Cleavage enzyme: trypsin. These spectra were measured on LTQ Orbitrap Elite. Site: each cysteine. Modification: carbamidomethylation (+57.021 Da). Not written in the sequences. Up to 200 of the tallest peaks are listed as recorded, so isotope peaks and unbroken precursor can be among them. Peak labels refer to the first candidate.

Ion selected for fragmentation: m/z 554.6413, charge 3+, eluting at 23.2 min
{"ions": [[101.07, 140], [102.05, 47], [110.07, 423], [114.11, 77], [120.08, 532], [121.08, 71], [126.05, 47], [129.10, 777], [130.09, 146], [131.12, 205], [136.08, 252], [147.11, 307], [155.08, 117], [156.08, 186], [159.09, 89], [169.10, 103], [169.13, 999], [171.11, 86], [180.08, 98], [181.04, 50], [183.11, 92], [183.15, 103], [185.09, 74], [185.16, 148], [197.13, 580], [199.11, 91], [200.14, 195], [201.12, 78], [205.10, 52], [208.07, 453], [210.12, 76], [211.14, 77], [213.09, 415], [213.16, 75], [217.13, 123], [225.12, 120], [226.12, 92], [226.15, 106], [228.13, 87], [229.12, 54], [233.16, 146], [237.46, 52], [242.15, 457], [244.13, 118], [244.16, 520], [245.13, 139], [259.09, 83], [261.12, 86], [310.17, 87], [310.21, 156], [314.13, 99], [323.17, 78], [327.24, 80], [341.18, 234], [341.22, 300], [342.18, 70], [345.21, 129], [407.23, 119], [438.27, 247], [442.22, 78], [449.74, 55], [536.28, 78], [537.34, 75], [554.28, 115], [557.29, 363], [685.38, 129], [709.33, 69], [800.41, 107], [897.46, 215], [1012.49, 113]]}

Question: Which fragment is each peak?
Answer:
147.11,y1
244.16,y2
345.21,y3
557.29,y5
685.38,y6
800.41,y7
897.46,y8
1012.49,y9
197.13,b2
310.21,b3
438.27,b4
537.34,b5
129.10,y1-H2O
130.09,y1-NH3
226.15,y2-H2O
442.22,y4-H2O
169.13,a2
314.13,internal PDT
341.18,internal PDK
341.22,internal VLQ
101.07,Q immonium
342.18,internal PDK+i

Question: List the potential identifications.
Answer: PVLQVIDPDKPDTPK
Posterior probability: 0.99

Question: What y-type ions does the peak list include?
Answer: y1, y2, y3, y5, y6, y7, y8 and y9.